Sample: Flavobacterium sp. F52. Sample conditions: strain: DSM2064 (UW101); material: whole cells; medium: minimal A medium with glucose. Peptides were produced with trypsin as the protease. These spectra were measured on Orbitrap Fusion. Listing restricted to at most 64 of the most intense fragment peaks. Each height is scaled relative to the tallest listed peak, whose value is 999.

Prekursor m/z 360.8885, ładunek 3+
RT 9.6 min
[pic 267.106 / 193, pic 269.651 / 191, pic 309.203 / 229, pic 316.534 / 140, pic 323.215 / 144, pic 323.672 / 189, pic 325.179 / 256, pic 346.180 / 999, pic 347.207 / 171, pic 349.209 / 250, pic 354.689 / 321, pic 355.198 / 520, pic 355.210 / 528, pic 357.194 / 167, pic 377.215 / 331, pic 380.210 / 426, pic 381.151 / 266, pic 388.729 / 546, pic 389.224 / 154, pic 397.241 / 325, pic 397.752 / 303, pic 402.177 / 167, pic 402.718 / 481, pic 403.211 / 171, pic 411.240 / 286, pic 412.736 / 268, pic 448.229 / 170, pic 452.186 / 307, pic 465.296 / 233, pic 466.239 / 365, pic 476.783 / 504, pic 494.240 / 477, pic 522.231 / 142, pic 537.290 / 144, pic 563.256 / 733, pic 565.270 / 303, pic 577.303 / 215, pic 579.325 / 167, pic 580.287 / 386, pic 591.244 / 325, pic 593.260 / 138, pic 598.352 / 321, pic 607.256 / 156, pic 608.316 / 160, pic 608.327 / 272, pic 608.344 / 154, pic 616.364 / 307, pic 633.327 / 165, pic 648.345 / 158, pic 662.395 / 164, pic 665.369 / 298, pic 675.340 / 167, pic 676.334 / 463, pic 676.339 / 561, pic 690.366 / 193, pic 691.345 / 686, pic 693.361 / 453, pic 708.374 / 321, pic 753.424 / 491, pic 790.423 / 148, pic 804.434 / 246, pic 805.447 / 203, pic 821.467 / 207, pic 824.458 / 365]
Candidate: KKAHENLLK
Chance of being right: 0.99
Modifications: none
Molecular formula: C48H85N15O13
Calculated mass: 1079.6451 Da
Error: -1.3 ppm
Bond coverage: 6 of 8
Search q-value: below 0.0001
Precursor neutral mass: 1079.644 Da
Residues the ladder does not order: E5-N6, L8-K9
Explained peaks: 346.180 = b_6-NH3++, 691.345 = b_6-NH3+, 355.210 = precursor-NH3+++, 476.783 = y_8++, 753.424 = y_6+, 402.718 = b_7-NH3++, 466.239 = int(KAHE), 824.458 = y_7+, 377.215 = y_6++, 354.689 = b_6++, 598.352 = y_5-H2O+, 708.374 = b_6+, 452.186 = int(AHEN), 616.364 = y_5+, 411.240 = b_7++, 412.736 = y_7++, 381.151 = int(HEN), 804.434 = b_7-NH3+, 465.296 = b_4+, 577.303 = b_5-NH3+, 821.467 = b_7+, 690.366 = b_6-H2O+